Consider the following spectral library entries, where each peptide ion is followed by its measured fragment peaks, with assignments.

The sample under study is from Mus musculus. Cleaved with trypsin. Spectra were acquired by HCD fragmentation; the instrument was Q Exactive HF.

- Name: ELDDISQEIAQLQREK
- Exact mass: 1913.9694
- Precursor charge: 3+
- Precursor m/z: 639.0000
      Mass Relative %        ion
   101.071         12      Imm-Q
   102.055         13         a1
   110.072         14
   120.081         30
   129.102         25     y1-H2O
   130.086         13     y1-NH3
   136.076         57
   145.097         16
   147.113         27         y1
   155.082         10
   173.093          9
   185.128          8 internal IA
   197.128         44
   199.180          7
   201.123         16 internal IS
   215.139         52         a2
   216.098         13 internal SQ
   219.149          8
   225.124         21     b2-H2O
   229.118         10 internal LD
   231.062         11 internal DD
   243.135          8         b2
   244.166          7
   249.159         18
   277.155          7
   316.152         12 internal DIS
   324.203          8
   340.149         14     b3-H2O
   345.140         17 internal SQE
   387.187         13
   409.172         10
   455.177         26     b4-H2O
   557.814         11       y9++
   560.317         11         y4
   610.404          7
   613.335         11  y10-NH3++
   621.845         15      y10++
   630.854         14
   656.359          7  y11-H2O++
   656.855          8 y11-H2O++ iso1
   665.361        100      y11++
   673.401         14         y5
   676.336          8
   712.357         12
   721.904         27      y12++
   729.417         10
   742.087          7
   748.388         10
   752.373         11
   773.197          9
   779.417         23      y13++
   785.999          7
   786.401         12
   790.411          8
   801.464         13         y6
   803.803          7
   804.007          8
   827.925          7  y14-H2O++
   828.425          8  y14-NH3++
   836.930         39      y14++
   872.498         36         y7
   985.583         18         y8
   986.564          7
  1114.626         15         y9
Confidence: confident

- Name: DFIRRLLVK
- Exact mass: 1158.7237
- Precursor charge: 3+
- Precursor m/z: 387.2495
      Mass Relative %        ion
   110.071          6
   112.087          3  Imm-R-NH3
   120.081         32      Imm-F
   129.102         71     y1-H2O
   130.086         60     y1-NH3
   136.076          6
   143.081          5
   147.113         41         y1
   159.091          3
   161.093          5
   167.154          4
   173.128          3
   175.119          8
   195.149          7
   199.180          6
   201.123          9
   213.746          9
   223.144         22
   233.165          8
   235.108         23         a2
   246.181          7         y2
   263.103          3         b2
   290.146          6
   296.193          3
   343.230          3
   344.699         12       b5++
   348.907         39      y8+++
   366.910          3
   378.729          8
   381.574          8 precursor-NH3+++
   384.266          6   y6-NH3++
   400.270          7
   400.749         12
   401.241         25       b6++
   409.269          3
   435.273          2
   435.806         26
   440.810         21   y7-NH3++
   443.785         42
   447.742          3
   449.325          3       y7++
   449.760         25
   457.290          7
   457.782         81       b7++
   458.812         12
   466.789          6
   493.237          2
   493.320        100
   507.317         38       b8++
   513.339          6
   514.347         12   y8-NH3++
   514.841          3
   515.830         18
   516.323         38
   571.857          8
   573.401          3
   576.338          9
   583.347          3
   584.346          8
   660.424         20
   671.374         10
   784.456          6
   897.523          6     b7-NH3
   914.561          6         b7
Confidence: confident

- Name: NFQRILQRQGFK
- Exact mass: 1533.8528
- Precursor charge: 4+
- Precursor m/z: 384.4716
      Mass Relative %        ion
   101.071          8      Imm-Q
   103.055          7
   110.072         18
   112.087          7  Imm-R-NH3
   120.081        100      Imm-F
   129.102         75     y1-H2O
   130.065          8
   130.086         56     y1-NH3
   131.049         10
   147.113         46         y1
   175.087         23
   200.071         21
   217.097         10
   234.124         18         a2
   241.098         12
   245.092         20     b2-NH3
   256.616          6
   268.141          7
   287.101          7
   299.161          8
   354.200          6
   356.124          8
   367.197         11
   371.701          9
   371.951          6
   373.210          9
   373.702         22   y6-NH3++
   375.957         20
   376.208         20
   382.214         43       y6++
   382.568         31      y9+++
   413.906         10
   419.579         75
   425.255         56     y10+++
   438.757         38       y7++
   470.211         15
   474.277         30     y11+++
   477.606         26
   482.282          8
   486.297          8
   490.793         11
   495.299          8       y8++
   500.295          7
   502.299          7
   509.304          7
   512.224         10
   541.814         16
   550.329         23
   555.320          8
   555.814         14
   564.326         23
   564.825         25
   573.336          8
   583.304         10
   604.326          7
   617.315          7
   620.354          8
   623.864         20
   628.858         19
   630.348          7
   637.863          9
   642.371         11
   642.864         11
   646.866          8
Confidence: confident

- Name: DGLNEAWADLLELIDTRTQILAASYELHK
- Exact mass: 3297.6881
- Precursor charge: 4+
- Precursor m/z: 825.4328
      Mass Relative %        ion
   102.055         12      Imm-E
   110.072         21      Imm-H
   130.066          8
   147.113          8         y1
   159.092         30      Imm-W
   173.056         14         b2
   187.087          8
   199.181          8
   216.098         10 internal NE-CO
   226.083         11 internal NE-H2O
   228.135         10 internal LN
   230.130         13 internal AW-CO
   243.133         14 internal LE
   244.093         44 internal NE
   258.124         20 internal AW
   258.146         15         a3
   266.161         11     y2-H2O
   284.172         31         y2
   286.140         30         b3
   300.154         15 internal ADL
   315.130         34 internal NEA
   323.135          8
   373.150         20 internal WAD
   397.256         13         y3
   400.182         14         b4
   459.738          7       y8++
   484.204         10
   486.232         10 internal WADL
   501.216         10
   512.196         14     b5-NH3
   529.220         21         b5
   542.282         10
   555.230         13
   583.236         17     b6-NH3
   599.323          7
   600.256         15         b6
   602.291          8
   689.363         11         y5
   715.375         12
   769.311          9     b7-NH3
   776.394         33         y6
   786.339         11         b7
   815.950         62      y14++
   828.458         13
   847.432         40         y7
   873.464         73      y15++
   900.481         10     y23+++
   918.468         49         y8
   921.497          8  y16-NH3++
   930.007         89      y16++
   941.539          7
   972.404         16         b9
   978.033         11  y17-NH3++
   986.549         77      y17++
  1031.552         26         y9
  1042.067         19  y18-H2O++
  1051.070        100      y18++
  1068.470          9    b10-NH3
  1085.489         16        b10
  1107.615         54      y19++
  1164.165         17      y20++
  1221.675         32      y21++
  1257.183         40      y22++
  1350.232         11      y23++
Confidence: confident

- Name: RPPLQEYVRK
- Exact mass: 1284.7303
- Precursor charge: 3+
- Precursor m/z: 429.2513
      Mass Relative %        ion
   101.071         15      Imm-Q
   102.055         21      Imm-E
   104.053         11
   110.072         23
   120.081         10
   129.102         47     y1-H2O
   130.086         31     y1-NH3
   133.061         11
   136.076         88      Imm-Y
   147.113         42         y1
   149.045          9
   162.113         15
   167.056         10
   197.129         19
   201.124          7
   202.082         10
   214.032          7
   226.118          7
   230.077         19
   234.122          7
   254.161         22         b2
   258.144         19
   275.125         20
   276.155         15
   276.637          7
   290.634          9
   308.134          7
   314.693         27
   328.152         10
   329.148          9
   341.018         14
   346.163          7
   359.028        100
   372.224          8
   387.187         21
   392.672          9
   401.680         11
   405.197          8
   415.773          9
   417.200         26
   436.304          8         a4
   450.712          8
   461.905         11
   464.299         18         b4
   467.579         10
   491.259         13
   506.246         15
   552.269         12
   565.348         11         y4
   577.284         19
   580.263         47
   584.314          9
   592.356          8         b5
   628.388         26
   629.378         15
   632.363         11
   663.334          7
   674.304         11
   679.332         33
   691.328         14
   694.387         16         y5
   805.422         10     y6-NH3
   822.442          7         y6
   908.400          9
Confidence: confident

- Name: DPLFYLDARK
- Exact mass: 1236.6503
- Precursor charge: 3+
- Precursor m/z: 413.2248
      Mass Relative %        ion
   104.054          9
   120.081         82      Imm-F
   125.071         15
   129.102         32     y1-H2O
   130.086         28     y1-NH3
   136.076         75      Imm-Y
   147.113         39         y1
   155.082         10
   157.134         20
   167.082          9
   183.149         31 internal PL-CO
   185.092         63         a2
   187.629         51       y3++
   195.077          7     b2-H2O
   196.061          9
   200.140          7
   211.145         20 internal PL
   213.087         29         b2
   213.364          7
   221.129         22
   233.165         44 internal LF-CO
   244.166         11
   246.157         20
   249.162         12
   260.196          7
   261.160         20 internal LF
   283.144         50 internal FY-CO
   301.686         17       y5++
   311.139         21 internal FY
   326.172         25         b3
   358.212         18 internal PLF
   361.181         18
   368.198          7
   374.251         76         y3
   374.883         23      y9+++
   375.210         17
   375.261          7
   383.216         35       y6++
   401.548          8
   452.263          6
   456.751         51       y7++
   460.296         12
   471.266          6     y4-H2O
   473.243         10         b4
   474.266         12
   489.279        100         y4
   493.284          9
   513.293         16       y8++
   521.277          8 internal PLFY
   528.302          7
   537.352         10
   552.358         11
   565.347         35
   599.425          7
   601.267          8
   602.363         78         y5
   637.328         12
   640.356          6
   650.441         12
   653.388         15
   678.435         20
   765.427         75         y6
   784.397          6
   912.493         20         y7
Confidence: confident